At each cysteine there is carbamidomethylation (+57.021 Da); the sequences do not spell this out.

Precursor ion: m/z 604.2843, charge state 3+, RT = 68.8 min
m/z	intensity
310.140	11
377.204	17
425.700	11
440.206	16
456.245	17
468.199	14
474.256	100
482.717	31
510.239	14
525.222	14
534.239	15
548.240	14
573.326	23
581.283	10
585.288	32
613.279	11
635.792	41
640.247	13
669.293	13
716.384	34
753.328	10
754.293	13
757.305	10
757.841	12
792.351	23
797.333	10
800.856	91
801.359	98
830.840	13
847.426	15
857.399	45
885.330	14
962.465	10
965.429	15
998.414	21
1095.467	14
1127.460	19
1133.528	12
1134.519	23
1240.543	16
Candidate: PISGWHGDNMIEPTEK
Confidence in the match: firm
Modifications: none; Monoisotopic mass: 1809.8356 Da; Mass error: -2.5 ppm; Matched intensity: 68%; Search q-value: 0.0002; Neutral mass: 1809.831 Da; Cleavage: one end was not made by the enzyme
Peak labels: 474.256 = y_4, 801.359 = y_14^2 M+1, 800.856 = y_14^2, 857.399 = y_15^2, 635.792 = y_11^2, 716.384 = y_6, 585.288 = y_5-18, 482.717 = b_9^2, 792.351 = y_14-17^2, 377.204 = y_3, 456.245 = y_4-18, 847.426 = y_7, 534.239 = y_14^3, 548.240 = b_10^2, 468.199 = int(SGWH), 1095.467 = b_10, 669.293 = b_12^2, 1133.528 = y_10, 425.700 = b_8^2

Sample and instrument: The sample originates from Adineta vaga. Recorded for this sample: material: whole animal soluble protein extract. enzyme=trypsin. Source instrument: timsTOF Pro.